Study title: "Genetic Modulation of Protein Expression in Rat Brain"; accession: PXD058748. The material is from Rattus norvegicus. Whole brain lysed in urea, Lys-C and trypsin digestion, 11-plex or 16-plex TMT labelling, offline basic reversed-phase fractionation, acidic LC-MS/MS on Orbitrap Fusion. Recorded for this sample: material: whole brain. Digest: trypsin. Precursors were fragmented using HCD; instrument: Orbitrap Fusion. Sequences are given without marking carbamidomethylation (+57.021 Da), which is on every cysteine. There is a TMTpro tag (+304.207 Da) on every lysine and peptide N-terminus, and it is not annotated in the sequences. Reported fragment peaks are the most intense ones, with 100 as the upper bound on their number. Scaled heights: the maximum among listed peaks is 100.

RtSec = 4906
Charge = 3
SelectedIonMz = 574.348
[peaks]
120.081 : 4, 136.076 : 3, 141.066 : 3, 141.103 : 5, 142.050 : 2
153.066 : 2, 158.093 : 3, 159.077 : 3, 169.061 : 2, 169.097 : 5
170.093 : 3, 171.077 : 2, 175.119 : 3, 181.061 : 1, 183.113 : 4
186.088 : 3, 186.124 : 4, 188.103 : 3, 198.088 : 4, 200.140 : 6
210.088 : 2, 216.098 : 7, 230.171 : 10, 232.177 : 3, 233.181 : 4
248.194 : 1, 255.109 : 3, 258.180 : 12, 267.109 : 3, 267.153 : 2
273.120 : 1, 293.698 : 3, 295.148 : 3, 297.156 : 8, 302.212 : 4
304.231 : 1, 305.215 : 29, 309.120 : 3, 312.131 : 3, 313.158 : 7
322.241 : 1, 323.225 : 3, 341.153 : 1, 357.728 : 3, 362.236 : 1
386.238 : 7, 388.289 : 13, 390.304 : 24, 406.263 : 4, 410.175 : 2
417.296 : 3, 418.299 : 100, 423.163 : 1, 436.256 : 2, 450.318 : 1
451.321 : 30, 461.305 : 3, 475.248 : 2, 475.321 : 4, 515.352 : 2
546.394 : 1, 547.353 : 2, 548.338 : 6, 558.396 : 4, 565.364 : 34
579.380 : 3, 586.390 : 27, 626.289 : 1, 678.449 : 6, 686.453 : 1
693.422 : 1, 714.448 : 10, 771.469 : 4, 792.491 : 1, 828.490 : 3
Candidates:
1. IPAQGGTNINK	99%
Mods: only the fixed ones
Molecular formula: C63[13C]14H131N17[15N]4O22
Monoisotopic mass: 1720.0129 Da
Explained intensity: 68%
Bonds covered: 10 of 10
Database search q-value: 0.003
From protein: Inter alpha-trypsin inhibitor, heavy chain 4 (Itih4, F7EYF5)
Position in protein: 344-354
Taxon: Rattus norvegicus
Ions assigned: y1 (451.321), y2 (565.364), y3 (678.449), y4 (792.491), b1 (418.299), b2 (515.352), b3 (586.390), b4 (714.448), b5 (771.469), b6 (828.490), y2-18 (547.353), y2-17 (548.338), a1 (390.304), a3 (558.396), a4 (686.453), int. GT-18 (141.066), int. PA-28 (141.103), int. QG-28 (158.093), int. GT (159.077), int. PA (169.097), int. QG (186.088), int. TN-28 (188.103), int. TN-18 (198.088), int. TN (216.098), int. GTN-18 (255.109), int. GTN (273.120), int. PAQ (297.156), whole tag (305.215)